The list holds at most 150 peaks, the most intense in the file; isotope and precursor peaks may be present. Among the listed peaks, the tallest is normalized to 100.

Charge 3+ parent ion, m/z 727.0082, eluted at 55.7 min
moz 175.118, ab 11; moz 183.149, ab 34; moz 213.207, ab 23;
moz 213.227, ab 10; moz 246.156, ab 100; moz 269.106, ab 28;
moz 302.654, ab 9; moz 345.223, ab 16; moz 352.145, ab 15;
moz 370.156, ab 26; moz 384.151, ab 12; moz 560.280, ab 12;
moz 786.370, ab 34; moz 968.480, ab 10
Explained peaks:
y2 246.156
y8 786.370
b2 269.106
b3 370.156
b3-18 352.145
internal PGND 384.151
y6 560.280
y1 175.118
Possible peptides:
#1 MHTIPGNDSPLETPEGAADAR, fairly confident
Mods: none; Formula: C90H143N27O34S; Theoretical neutral mass: 2178.0011 Da; Precursor error: +0.7 ppm; Explained intensity: 70%; Backbone bonds with an ion: 6 of 20; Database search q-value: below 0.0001; Observed mass: 2178.003 Da; Order not shown by the fragments: M1-H2, I4-T13, P14-E15, G16-D19

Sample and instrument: Taxonomy: Microbacterium sp. LEw-1055. The sample: strain: Viu22. The peptides come from proteins digested with trypsin. Acquisition instrument: Q Exactive HF.